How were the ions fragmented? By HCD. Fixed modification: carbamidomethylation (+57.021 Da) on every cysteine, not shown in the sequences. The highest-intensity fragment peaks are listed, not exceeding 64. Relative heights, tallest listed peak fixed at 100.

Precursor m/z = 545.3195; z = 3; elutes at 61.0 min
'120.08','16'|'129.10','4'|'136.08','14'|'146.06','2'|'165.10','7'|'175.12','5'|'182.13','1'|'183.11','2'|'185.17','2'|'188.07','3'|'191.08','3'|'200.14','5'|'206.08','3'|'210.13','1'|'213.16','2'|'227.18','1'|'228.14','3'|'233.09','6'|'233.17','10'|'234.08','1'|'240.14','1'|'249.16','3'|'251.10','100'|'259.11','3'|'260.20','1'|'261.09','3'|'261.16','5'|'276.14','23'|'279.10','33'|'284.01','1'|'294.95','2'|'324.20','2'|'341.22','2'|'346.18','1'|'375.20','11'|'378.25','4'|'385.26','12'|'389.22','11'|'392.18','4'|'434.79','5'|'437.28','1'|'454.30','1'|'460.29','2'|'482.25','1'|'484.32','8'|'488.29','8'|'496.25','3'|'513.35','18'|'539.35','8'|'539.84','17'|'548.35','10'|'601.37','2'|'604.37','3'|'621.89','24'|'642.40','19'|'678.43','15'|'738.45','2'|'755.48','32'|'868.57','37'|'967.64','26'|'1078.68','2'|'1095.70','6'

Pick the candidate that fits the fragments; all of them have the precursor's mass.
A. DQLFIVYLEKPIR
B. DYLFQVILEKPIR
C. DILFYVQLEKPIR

The answer is DYLFQVILEKPIR, option B. The counts of b and y ions that match are 6 for A, 16 for B and 6 for C.

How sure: 99%
Fragment annotation: 120.08: F immonium, 136.08: Y immonium, 175.12: y1, 185.17: VI-CO internal, 200.14: QV-CO internal, 213.16: VI internal, 227.18: IL internal, 228.14: QV internal, 233.17: LF-CO internal, 251.10: a2, 261.09: b2-H2O, 261.16: LF internal, 276.14: FQ internal, 279.10: b2, 341.22: QVI internal, 375.20: FQV internal, 378.25: y6++, 385.26: y3, 389.22: LFQ internal, 392.18: b3, 434.79: y7++, 454.30: QVIL internal, 484.32: y8++, 488.29: LFQV internal, 513.35: y4, 539.35: y9-H2O++, 539.84: y9-NH3++, 548.35: y9++, 621.89: y10++, 642.40: y5, 678.43: y11++, 738.45: y6-NH3, 755.48: y6, 868.57: y7, 967.64: y8, 1078.68: y9-NH3, 1095.70: y9